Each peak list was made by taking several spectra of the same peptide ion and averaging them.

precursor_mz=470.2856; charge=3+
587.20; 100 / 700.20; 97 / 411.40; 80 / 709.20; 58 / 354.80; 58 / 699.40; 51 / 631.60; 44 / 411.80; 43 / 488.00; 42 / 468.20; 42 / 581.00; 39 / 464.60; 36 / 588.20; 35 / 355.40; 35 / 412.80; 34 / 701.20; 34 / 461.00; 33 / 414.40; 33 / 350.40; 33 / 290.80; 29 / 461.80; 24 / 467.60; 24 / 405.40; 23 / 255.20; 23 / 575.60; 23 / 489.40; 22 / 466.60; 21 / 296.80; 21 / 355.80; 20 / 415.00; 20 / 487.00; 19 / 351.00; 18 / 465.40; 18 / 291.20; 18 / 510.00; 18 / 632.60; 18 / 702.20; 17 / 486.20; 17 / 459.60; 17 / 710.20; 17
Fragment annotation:
y7++ 350.40
b6++ 355.40
b7++ 411.40
y8++ 415.00
b9-H2O++ 466.60
b4 468.20
b5 581.00
y6 587.20
y6 isotope 588.20
b12++ 631.60
y7 700.20
y7 isotope 701.20
b6 709.20
b6 isotope 710.20
Potential peptides: {"E[Glu->pyro-Glu]GWLLKLAGGRVK": "good, 90%"}
Formula: C66H109N19O15 | Calculated monoisotopic mass: 1407.8351 Da | Intensity explained: 48% | Residues the ladder does not order: E1-L4, A8-V12

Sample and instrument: Sample from Danio rerio. Dissociation method: CID. The fragment scans are low resolution (about ±0.5 m/z).